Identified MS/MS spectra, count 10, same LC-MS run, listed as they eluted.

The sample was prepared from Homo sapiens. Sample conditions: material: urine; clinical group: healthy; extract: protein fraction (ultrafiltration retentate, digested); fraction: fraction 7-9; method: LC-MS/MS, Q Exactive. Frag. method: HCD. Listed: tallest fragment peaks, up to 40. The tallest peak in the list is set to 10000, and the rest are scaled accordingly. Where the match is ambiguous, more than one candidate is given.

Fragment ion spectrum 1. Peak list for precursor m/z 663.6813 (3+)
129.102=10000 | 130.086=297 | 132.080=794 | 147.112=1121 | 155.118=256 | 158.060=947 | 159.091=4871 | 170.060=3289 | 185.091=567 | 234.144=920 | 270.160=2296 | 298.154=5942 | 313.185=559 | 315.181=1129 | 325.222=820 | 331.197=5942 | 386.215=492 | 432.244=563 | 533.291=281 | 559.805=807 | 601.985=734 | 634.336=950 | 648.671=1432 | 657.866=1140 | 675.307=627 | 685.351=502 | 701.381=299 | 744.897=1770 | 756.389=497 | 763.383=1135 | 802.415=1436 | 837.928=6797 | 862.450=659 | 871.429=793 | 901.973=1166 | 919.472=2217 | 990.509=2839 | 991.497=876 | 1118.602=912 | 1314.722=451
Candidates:
1) WKADSSPVKAGVETTTPSK | secure
Modified residues: none
Bonds covered: 17 of 18
Order taken from the database: P7-V8
Peak identities: y1-H2O at 129.102 | y1-NH3 at 130.086 | y1 at 147.112 | imm. W at 159.091 | int SP at 185.091 | y2 at 234.144 | b2-NH3 at 298.154 | y3-H2O at 313.185 | b2 at 315.181 | int PVK at 325.222 | y3 at 331.197 | b3 at 386.215 | y4 at 432.244 | y5 at 533.291 | y11(2+) at 559.805 | y6 at 634.336 | y13(2+) at 657.866 | b6 at 675.307 | y14(2+) at 701.381 | y15(2+) at 744.897 | y7 at 763.383 | y16(2+) at 802.415 | y17(2+) at 837.928 | y8 at 862.450 | b8 at 871.429 | y18(2+) at 901.973 | y9 at 919.472 | y10 at 990.509 | y11 at 1118.602 | y13 at 1314.722

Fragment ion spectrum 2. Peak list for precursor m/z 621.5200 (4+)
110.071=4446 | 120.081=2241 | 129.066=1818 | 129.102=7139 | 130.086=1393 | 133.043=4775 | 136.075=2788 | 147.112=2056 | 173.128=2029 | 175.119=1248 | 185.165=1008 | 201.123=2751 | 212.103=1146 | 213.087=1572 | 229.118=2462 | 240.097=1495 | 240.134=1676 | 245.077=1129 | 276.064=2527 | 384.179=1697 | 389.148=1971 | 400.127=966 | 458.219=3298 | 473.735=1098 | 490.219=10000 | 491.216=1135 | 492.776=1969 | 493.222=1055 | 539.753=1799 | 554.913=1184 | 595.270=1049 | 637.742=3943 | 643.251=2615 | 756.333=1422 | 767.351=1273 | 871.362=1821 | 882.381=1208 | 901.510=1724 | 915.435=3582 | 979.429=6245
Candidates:
1) QQC[Carbamidomethyl]KDIDEC[Carbamidomethyl]DIVPDAC[Carbamidomethyl]KGGM[Oxidation]K | probable
Modified residues: carbamidomethylation on C3, carbamidomethylation on C9, carbamidomethylation on C16 and oxidation on M20
Bonds covered: 5 of 20
Order taken from the database: Q1-I11, A15-M20
Peak identities: y1-H2O at 129.102 | y1-NH3 at 130.086 | imm. C(cam) at 133.043 | y1 at 147.112 | b2-NH3 at 240.097 | y7(2+) at 384.179 | int C[Carbamidomethyl]DI at 389.148 | b3-NH3 at 400.127 | y9-CH4SO(2+) at 458.219 | y9(2+) at 490.219 | y10(2+) at 539.753 | b10-H2O(2+) at 637.742 | b5-NH3 at 643.251 | b6-NH3 at 756.333 | y7 at 767.351 | b7-NH3 at 871.362 | y8 at 882.381 | y9-CH4SO at 915.435 | y9 at 979.429

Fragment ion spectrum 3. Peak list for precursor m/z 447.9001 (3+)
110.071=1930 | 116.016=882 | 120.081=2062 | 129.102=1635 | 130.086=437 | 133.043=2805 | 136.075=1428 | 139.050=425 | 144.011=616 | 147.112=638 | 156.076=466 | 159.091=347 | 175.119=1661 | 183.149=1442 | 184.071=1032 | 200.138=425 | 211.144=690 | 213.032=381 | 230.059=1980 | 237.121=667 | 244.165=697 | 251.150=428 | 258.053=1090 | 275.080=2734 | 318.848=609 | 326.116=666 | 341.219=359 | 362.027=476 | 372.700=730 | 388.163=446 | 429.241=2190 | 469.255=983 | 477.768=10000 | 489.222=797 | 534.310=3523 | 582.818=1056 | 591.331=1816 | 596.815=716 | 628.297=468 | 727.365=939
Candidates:
1) C[Carbamidomethyl]NLPIVRGPC[Carbamidomethyl]R | secure
Modified residues: carbamidomethylation on C1 and carbamidomethylation on C10
Bonds covered: 7 of 10
Order taken from the database: V6-R7, G8-C10
Peak identities: a1 at 133.043 | y1 at 175.119 | int LP-CO at 183.149 | int LP at 211.144 | b2-NH3 at 258.053 | b2 at 275.080 | y8(3+) at 318.848 | y6(2+) at 372.700 | b3 at 388.163 | y7(2+) at 429.241 | y8-NH3(2+) at 469.255 | y8(2+) at 477.768 | y4 at 489.222 | y9(2+) at 534.310 | y10-NH3(2+) at 582.818 | y10(2+) at 591.331 | y5-NH3 at 628.297 | y6-NH3 at 727.365

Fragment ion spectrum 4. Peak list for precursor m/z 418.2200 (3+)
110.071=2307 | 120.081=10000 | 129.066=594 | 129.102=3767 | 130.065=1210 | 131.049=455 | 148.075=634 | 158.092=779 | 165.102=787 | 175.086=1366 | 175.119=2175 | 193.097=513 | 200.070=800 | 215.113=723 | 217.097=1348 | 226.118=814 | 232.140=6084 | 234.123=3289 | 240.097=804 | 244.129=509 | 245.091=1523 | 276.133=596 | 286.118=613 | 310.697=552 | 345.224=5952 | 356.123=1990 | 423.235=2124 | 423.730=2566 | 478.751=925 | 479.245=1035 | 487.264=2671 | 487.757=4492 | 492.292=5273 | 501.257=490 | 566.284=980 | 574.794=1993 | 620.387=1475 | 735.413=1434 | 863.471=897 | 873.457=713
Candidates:
1) NFQQDKFLGR | secure
Modified residues: none
Bonds covered: 7 of 9
Order taken from the database: N1-Q3
Peak identities: imm. F at 120.081 | y1-NH3 at 158.092 | y1 at 175.119 | y2-NH3 at 215.113 | y2 at 232.140 | a2 at 234.123 | int DK at 244.129 | b2-NH3 at 245.091 | int FQ at 276.133 | y5(2+) at 310.697 | y3 at 345.224 | y7-H2O(2+) at 423.235 | y7-NH3(2+) at 423.730 | y8-H2O(2+) at 487.264 | y8-NH3(2+) at 487.757 | y4 at 492.292 | y5 at 620.387 | y6 at 735.413 | y7 at 863.471

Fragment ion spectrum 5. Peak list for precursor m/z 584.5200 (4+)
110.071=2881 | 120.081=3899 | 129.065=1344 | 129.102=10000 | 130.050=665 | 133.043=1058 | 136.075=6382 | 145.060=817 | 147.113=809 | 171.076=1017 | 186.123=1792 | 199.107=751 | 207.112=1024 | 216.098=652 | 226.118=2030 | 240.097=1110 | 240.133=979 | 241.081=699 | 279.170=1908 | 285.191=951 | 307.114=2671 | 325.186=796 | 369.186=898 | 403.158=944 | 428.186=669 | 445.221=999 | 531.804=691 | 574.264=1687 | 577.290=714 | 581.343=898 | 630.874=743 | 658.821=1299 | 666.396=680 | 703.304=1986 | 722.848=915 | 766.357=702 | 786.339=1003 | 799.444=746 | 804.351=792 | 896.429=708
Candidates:
1) KGVC[Carbamidomethyl]EETSGAYEKTDTDGKFL | probable
Modified residues: carbamidomethylation on C4
Bonds covered: 11 of 20
Order taken from the database: K1-G2, G9-A10, E12-K13, T14-K19, F20-L21
Peak identities: imm. F at 120.081 | int GA at 129.065 | imm. C(cam) at 133.043 | imm. Y at 136.075 | int SG at 145.060 | b2 at 186.123 | int SGA at 216.098 | y2 at 279.170 | b3 at 285.191 | b4 at 445.221 | b5 at 574.264 | y10(2+) at 577.290 | y11(2+) at 658.821 | b6 at 703.304 | y13(2+) at 722.848 | y14(2+) at 766.357 | b7-H2O at 786.339 | b7 at 804.351 | y8 at 896.429

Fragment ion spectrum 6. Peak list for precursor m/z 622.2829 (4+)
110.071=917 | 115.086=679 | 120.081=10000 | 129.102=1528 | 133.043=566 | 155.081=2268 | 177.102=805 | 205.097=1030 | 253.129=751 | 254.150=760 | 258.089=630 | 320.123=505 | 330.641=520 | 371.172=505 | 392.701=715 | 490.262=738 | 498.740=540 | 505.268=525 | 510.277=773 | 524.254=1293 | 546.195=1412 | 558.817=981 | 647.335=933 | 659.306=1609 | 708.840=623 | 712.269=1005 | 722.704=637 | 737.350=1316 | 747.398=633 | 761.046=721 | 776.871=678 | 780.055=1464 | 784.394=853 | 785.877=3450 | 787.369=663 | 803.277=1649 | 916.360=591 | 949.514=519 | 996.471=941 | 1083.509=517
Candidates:
1) AAQC[Carbamidomethyl]DPC[Carbamidomethyl]IPGVSFSPDHHTRPH | secure
Modified residues: carbamidomethylation on C4 and carbamidomethylation on C7
Bonds covered: 12 of 21
Order taken from the database: A1-D5, P6-C7, S12-F13, P15-D16, T19-R20, P21-H22
Peak identities: imm. H at 110.071 | a2 at 115.086 | imm. F at 120.081 | imm. C(cam) at 133.043 | int PG at 155.081 | y2 at 253.129 | int PGV at 254.150 | int PC[Carbamidomethyl] at 258.089 | int PC[Carbamidomethyl]I at 371.172 | y6(2+) at 392.701 | y8(2+) at 498.740 | y4 at 510.277 | y14(3+) at 524.254 | b5 at 546.195 | y5 at 647.335 | y11(2+) at 659.306 | y12(2+) at 708.840 | y13(2+) at 737.350 | y14-H2O(2+) at 776.871 | y6 at 784.394 | y14(2+) at 785.877 | b7 at 803.277 | b8 at 916.360 | y8 at 996.471 | y9 at 1083.509

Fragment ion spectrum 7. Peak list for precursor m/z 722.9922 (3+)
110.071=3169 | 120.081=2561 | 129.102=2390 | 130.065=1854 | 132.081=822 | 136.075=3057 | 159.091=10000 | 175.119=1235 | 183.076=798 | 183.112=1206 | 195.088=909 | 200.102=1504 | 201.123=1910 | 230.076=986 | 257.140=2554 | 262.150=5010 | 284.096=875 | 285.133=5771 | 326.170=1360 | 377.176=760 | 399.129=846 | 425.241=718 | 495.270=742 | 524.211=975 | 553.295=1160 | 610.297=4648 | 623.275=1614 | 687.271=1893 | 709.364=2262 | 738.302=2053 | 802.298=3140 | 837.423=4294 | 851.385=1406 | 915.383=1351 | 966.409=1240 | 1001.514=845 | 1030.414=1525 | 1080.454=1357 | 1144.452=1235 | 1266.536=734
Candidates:
1) HFPLDVQWNDLDYM[Oxidation]DSR | secure
Modified residues: oxidation on M14
Bonds covered: 14 of 16
Order taken from the database: H1-F2, P3-L4
Peak identities: imm. H at 110.071 | imm. F at 120.081 | imm. Y at 136.075 | imm. W at 159.091 | y1 at 175.119 | int ND at 230.076 | a2 at 257.140 | y2 at 262.150 | b2 at 285.133 | int PLD at 326.170 | y3 at 377.176 | int PLDV at 425.241 | b4 at 495.270 | y4 at 524.211 | int PLDVQ at 553.295 | b5 at 610.297 | y5-CH4SO at 623.275 | y5 at 687.271 | b6 at 709.364 | y6-CH4SO at 738.302 | y6 at 802.298 | b7 at 837.423 | y7-CH4SO at 851.385 | y7 at 915.383 | y8-CH4SO at 966.409 | y8 at 1030.414 | y9-CH4SO at 1080.454 | y9 at 1144.452 | y10-CH4SO at 1266.536

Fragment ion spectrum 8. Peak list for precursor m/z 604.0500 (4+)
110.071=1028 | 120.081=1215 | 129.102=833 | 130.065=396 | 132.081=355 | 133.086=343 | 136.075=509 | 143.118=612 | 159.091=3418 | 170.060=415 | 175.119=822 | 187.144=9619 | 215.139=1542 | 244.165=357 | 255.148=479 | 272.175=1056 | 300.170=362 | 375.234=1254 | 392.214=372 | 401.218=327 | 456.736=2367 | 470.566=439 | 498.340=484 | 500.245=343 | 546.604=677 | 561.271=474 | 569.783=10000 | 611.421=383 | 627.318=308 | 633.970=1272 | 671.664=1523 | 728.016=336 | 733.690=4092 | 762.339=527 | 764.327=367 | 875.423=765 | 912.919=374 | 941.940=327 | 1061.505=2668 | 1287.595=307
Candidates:
1) TLWLFDIDRDPEERHDLSR | probable
Modified residues: none
Bonds covered: 11 of 18
Order taken from the database: T1-L2, F5-D6, I7-D8, R9-D10, P11-E12, H15-D16, L17-S18
Peak identities: imm. H at 110.071 | imm. F at 120.081 | imm. W at 159.091 | y1 at 175.119 | a2 at 187.144 | b2 at 215.139 | int LW-CO at 272.175 | int LW at 300.170 | y3 at 375.234 | y6(2+) at 392.214 | b3 at 401.218 | y7(2+) at 456.736 | y11(3+) at 470.566 | int DIDR at 500.245 | y13(3+) at 546.604 | y9-NH3(2+) at 561.271 | y9(2+) at 569.783 | y5 at 627.318 | y15(3+) at 633.970 | y16(3+) at 671.664 | y17(3+) at 733.690 | int PEERHD at 764.327 | y15-NH3(2+) at 941.940

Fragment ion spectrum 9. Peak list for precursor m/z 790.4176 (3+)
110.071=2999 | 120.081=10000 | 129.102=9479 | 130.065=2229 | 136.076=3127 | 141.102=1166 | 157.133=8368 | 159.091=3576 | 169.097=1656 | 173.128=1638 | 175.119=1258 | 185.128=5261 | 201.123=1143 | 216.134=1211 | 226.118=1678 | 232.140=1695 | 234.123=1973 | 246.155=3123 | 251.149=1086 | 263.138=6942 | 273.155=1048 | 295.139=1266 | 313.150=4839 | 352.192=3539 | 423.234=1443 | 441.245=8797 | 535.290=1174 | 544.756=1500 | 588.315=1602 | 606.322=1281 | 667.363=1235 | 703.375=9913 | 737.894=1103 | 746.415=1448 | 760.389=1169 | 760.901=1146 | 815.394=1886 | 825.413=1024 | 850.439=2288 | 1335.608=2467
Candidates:
1) AILDKLHNLNSNWFPAGSKPF | probable
Modified residues: none
Bonds covered: 7 of 20
Order taken from the database: A1-I2, L3-N12, G17-K19, P20-F21
Peak identities: imm. H at 110.071 | imm. F at 120.081 | int PA-CO at 141.102 | a2 at 157.133 | imm. W at 159.091 | int PA at 169.097 | b2 at 185.128 | int SK at 216.134 | int PAG at 226.118 | int LH at 251.149 | y2 at 263.138 | int GSK at 273.155 | int PAGS at 313.150 | y7(2+) at 352.192 | int PAGSK at 441.245 | y5 at 535.290 | y6-H2O at 588.315 | y6 at 606.322 | b12(2+) at 667.363 | y7 at 703.375 | y8 at 850.439

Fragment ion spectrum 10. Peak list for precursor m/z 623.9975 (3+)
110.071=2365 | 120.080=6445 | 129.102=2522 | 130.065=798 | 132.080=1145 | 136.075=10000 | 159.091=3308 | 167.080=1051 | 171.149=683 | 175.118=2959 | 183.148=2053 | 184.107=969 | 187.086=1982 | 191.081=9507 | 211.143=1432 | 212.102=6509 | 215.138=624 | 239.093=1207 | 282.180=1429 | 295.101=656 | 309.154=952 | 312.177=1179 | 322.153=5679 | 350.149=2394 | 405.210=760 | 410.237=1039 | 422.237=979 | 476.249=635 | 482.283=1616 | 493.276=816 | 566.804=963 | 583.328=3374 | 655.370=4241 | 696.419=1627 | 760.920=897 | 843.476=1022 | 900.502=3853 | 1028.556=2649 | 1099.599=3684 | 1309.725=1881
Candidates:
1) YWPNPLAQGFITGIHR | secure
Modified residues: none
Bonds covered: 11 of 15
Order taken from the database: Y1-W2, P3-N4, P5-L6, G13-I14
Peak identities: imm. H at 110.071 | imm. F at 120.080 | imm. Y at 136.075 | imm. W at 159.091 | y1 at 175.118 | int PL-CO at 183.148 | int PN-CO at 184.107 | int PL at 211.143 | int PN at 212.102 | int IT at 215.138 | int PLA at 282.180 | int PNP at 309.154 | y2 at 312.177 | a2 at 322.153 | b2 at 350.149 | int PLAQ at 410.237 | int PNPL at 422.237 | y4 at 482.283 | int PNPLA at 493.276 | y5 at 583.328 | y12(2+) at 655.370 | y6 at 696.419 | y14(2+) at 760.920 | y7 at 843.476 | y8 at 900.502 | y9 at 1028.556 | y10 at 1099.599 | y12 at 1309.725